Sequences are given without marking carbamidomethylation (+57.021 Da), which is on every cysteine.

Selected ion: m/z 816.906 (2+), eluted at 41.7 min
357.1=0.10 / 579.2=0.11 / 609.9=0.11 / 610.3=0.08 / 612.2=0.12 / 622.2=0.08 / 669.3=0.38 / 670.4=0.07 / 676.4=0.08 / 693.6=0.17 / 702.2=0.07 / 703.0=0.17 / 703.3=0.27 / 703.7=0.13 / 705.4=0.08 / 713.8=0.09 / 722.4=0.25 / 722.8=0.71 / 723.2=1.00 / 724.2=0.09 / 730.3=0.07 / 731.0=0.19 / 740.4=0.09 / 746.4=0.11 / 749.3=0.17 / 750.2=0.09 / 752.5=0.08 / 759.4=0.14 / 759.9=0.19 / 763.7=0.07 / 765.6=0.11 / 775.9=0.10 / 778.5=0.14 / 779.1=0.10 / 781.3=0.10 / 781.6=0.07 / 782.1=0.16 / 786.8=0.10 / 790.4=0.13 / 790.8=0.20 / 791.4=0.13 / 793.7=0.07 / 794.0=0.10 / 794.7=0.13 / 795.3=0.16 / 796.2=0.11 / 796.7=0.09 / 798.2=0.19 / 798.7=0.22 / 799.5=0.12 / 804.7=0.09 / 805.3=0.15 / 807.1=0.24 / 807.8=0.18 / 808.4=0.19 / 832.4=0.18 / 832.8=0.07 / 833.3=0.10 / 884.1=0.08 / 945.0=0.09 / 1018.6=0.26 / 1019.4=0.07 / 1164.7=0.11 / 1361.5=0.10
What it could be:
- STPQ(deam)SIWYGPDRPK (likely)
Neutral mass: 1631.797 Da
Peak assignments:
609.9: y10(2+)
612.2: y5
669.3: y6
670.4: y6 13C
723.2: y12(2+)
832.4: y7
1018.6: y8
1019.4: y8 13C

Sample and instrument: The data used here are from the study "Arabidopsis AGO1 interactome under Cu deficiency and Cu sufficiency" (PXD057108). The sample derives from Arabidopsis thaliana. Sample conditions: strain: Col-0; material: seedlings; time: 12 days growth; extract: Strep-Tactin affinity purification of TST-AGO1 complexes. The proteins had been digested by trypsin. The mass spectrometer used was Orbitrap Fusion, with CID as the fragmentation method. Fragments were measured at unit resolution, so match them within 0.5 m/z.